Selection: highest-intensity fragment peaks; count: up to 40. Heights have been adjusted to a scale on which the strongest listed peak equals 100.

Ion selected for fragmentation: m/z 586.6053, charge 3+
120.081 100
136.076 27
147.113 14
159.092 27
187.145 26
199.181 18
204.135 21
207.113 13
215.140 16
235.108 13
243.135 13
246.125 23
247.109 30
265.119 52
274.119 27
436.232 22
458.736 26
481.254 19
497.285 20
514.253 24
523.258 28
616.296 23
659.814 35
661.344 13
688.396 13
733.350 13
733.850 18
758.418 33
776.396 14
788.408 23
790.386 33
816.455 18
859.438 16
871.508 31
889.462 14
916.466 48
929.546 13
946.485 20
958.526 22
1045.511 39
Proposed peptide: EYFSWEGAYQH(cam)VGK, fair
Interpreted peaks: 120.081 -> Imm-F, 136.076 -> Imm-Y, 147.113 -> y1+, 159.092 -> Imm-W, 204.135 -> y2+, 207.113 -> internal FS-CO, 235.108 -> internal FS, 246.125 -> internal SW-CO, 265.119 -> a2+, 274.119 -> internal SW, 458.736 -> y8++, 497.285 -> y4+, 514.253 -> y9-H2O++, 523.258 -> y9++, 616.296 -> y10++, 659.814 -> y11++, 733.350 -> y12++, 733.850 -> y12++ iso1, 788.408 -> y6+, 859.438 -> y7+, 916.466 -> y8+, 1045.511 -> y9+

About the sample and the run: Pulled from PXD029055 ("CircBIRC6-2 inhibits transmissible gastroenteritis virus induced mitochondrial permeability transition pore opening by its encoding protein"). The sample material stems from Sus scrofa domesticus. Peptides were generated by digestion with trypsin. Spectra were acquired by HCD fragmentation; the instrument was Orbitrap Fusion Lumos.